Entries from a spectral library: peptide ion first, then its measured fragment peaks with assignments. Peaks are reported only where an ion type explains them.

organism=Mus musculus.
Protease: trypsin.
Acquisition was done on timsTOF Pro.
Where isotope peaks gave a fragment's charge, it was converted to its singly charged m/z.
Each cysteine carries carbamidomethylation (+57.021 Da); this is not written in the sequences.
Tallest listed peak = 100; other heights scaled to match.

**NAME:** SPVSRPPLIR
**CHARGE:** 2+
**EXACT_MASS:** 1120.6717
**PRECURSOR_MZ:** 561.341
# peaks
288.199 [2] = y2
361.200 [3] = b7++
371.182 [4] = b4
419.769 [3] = y7++
509.311 [4] = y9-NH3++
517.822 [11] = y9++
595.389 [26] = y5
751.486 [3] = y6
821.503 [10] = y7-NH3
920.565 [6] = y8-NH3
947.555 [5] = b9
1017.618 [1] = y9-NH3
1121.673 [100] = parent
END
Estimated confidence: 99%

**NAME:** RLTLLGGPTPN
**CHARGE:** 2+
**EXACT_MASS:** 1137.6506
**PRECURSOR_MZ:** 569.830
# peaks
213.084 [2] = y2-NH3
230.113 [8] = y2
313.151 [2] = y3-H2O
331.163 [4] = y3
343.242 [2] = a3
428.214 [2] = y4
484.323 [3] = b4
597.408 [20] = b5
654.427 [12] = b6
683.460 [3] = a7
711.449 [34] = b7
808.499 [7] = b8
881.555 [42] = a9
891.545 [9] = b9-H2O
909.551 [100] = b9
END
Estimated confidence: 99%